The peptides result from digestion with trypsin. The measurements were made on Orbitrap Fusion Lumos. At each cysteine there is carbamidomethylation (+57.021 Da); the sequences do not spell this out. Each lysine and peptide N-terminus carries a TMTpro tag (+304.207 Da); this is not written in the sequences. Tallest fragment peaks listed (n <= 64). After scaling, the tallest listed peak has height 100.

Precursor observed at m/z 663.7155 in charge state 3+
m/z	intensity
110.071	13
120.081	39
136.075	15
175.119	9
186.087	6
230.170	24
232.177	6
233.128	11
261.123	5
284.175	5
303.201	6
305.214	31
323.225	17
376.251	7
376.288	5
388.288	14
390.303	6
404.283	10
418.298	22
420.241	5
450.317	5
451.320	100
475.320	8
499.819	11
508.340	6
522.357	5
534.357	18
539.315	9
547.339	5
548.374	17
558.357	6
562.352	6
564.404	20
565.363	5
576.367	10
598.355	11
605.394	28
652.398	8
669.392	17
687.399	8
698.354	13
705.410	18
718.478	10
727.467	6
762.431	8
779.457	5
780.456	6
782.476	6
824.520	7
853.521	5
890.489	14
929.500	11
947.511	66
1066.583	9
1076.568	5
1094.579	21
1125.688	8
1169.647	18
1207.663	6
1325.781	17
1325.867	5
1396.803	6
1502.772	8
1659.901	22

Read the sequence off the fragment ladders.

Precursor neutral mass is 1988.125 Da (m/z 663.7155, charge state 3+).

The y ladder begins at 19.018 (water plus a proton) and is read from the C-terminus:
y1 451.320: +432.302 = K(+304.21)
y2 598.355: +147.035 = M(+15.99)
y3 669.392: +71.037 = A
y4 782.476: +113.084 = L/I
Mass difference, last y ion to MH+: 1206.66 = residues not identified by this step

b ladder, starting at 1.007 for a proton, read from the N-terminus:
b1 418.298: +417.291 = L/I with the terminal +304.21
b2 475.320: +57.022 = G
b3 576.367: +101.047 = T
b4 705.410: +129.043 = E
b5 762.431: +57.021 = G
b6 890.489: +128.058 = Q
b7 947.511: +57.022 = G
b8 1094.579: +147.068 = F
b9 1207.663: +113.084 = L/I

So the match is IGTEGQGFLIAM(+15.99)K, and its mass works out to 1988.126 Da. The steps do not tell L from I, so the letters chosen there are not shown by the ladders.

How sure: 0.99
Annotation:
- 120.08: Imm-F
- 186.09: internal GQ
- 305.21: intact tag
- 390.30: a1
- 418.30: b1
- 451.32: y1
- 475.32: b2
- 534.36: y2-CH4SO
- 548.37: a3
- 558.36: b3-H2O
- 576.37: b3
- 598.36: y2
- 605.39: y3-CH4SO
- 669.39: y3
- 687.40: b4-H2O
- 705.41: b4
- 718.48: y4-CH4SO
- 762.43: b5
- 782.48: y4
- 890.49: b6
- 929.50: b7-H2O
- 947.51: b7
- 1066.58: a8
- 1076.57: b8-H2O
- 1094.58: b8
- 1207.66: b9